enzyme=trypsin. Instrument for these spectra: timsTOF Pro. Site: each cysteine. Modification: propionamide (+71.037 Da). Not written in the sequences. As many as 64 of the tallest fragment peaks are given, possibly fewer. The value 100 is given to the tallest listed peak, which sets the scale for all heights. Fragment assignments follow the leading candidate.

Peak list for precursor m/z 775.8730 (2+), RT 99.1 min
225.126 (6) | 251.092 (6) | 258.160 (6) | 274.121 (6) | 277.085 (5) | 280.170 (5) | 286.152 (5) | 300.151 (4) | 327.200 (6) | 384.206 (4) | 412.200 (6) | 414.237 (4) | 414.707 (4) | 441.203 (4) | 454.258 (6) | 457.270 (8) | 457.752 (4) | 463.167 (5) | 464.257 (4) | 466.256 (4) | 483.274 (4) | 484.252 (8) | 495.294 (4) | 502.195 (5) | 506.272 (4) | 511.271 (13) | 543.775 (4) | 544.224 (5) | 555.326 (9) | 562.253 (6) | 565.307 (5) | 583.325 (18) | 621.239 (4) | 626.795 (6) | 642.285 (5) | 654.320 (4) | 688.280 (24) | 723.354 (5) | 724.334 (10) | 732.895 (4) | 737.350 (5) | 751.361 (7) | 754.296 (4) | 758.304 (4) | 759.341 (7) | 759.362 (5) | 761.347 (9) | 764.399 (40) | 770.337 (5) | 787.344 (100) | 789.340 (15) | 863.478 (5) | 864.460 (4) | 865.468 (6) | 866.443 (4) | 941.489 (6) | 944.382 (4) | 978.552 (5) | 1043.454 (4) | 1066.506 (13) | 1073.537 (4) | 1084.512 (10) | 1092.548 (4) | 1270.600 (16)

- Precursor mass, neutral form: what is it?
  1549.731 Da = 2 × (m/z − 1.00728).

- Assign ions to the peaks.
  y6 (764.399) | y7 +V (863.478) | b2 +M(+15.99)E (277.085) | b4 +PQ (502.195) | b5 +W (688.280) | b6 +V (787.344) | b9 +PIS (1084.512) | b10 +W (1270.600) | b9-H2O (1066.506) | int. SW (274.121) | int. PQW (412.200) | int. PISW (484.252) | int. PQWV (511.271) | int. PISWV (583.325)

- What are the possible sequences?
  M(+15.99)EPQWVPISWVY
Match confidence: 0.99

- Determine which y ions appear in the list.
  y6 and y7.

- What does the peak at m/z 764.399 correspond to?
  m/z 764.399, ion y6, the last 6 residues (PISWVY), charge 1+.

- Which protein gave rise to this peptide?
  Protein PALS2 (PALS2, Q9NZW5), residues 529 to 540.

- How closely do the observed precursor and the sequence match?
  m/z (calc) = 775.8710; error = +2.5 ppm.